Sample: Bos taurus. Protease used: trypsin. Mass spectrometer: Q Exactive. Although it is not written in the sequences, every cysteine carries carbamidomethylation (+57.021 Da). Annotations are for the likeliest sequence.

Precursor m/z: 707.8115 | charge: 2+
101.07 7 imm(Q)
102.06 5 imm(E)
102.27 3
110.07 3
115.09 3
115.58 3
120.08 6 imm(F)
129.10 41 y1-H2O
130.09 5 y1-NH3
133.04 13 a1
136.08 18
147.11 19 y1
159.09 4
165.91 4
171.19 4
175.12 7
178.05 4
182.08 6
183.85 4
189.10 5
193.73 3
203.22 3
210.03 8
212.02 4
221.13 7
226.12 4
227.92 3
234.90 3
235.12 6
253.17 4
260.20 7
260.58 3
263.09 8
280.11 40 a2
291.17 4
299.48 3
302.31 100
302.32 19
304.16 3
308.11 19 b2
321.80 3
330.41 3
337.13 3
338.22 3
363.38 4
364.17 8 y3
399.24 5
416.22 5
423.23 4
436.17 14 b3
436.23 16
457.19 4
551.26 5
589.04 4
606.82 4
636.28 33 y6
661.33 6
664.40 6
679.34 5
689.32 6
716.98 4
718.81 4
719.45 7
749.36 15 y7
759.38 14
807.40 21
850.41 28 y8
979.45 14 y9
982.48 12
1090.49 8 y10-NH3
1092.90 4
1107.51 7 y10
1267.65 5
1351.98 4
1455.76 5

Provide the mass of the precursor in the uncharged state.
Evaluating 2 × (m/z − 1.00728) gives 1413.608 Da.

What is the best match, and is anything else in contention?
CFQETIGSQCGK (confidence 99%)

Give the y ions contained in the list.
y1, y3, y6, y7, y8, y9 and y10.

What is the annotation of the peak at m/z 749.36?
m/z 749.36 represents y7, namely the last 7 residues (IGSQCGK), charge 1+.

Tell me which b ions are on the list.
b2 and b3.

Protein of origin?
Latent-transforming growth factor beta-binding protein 1 (LTBP1, F1N444), residues 548 to 559.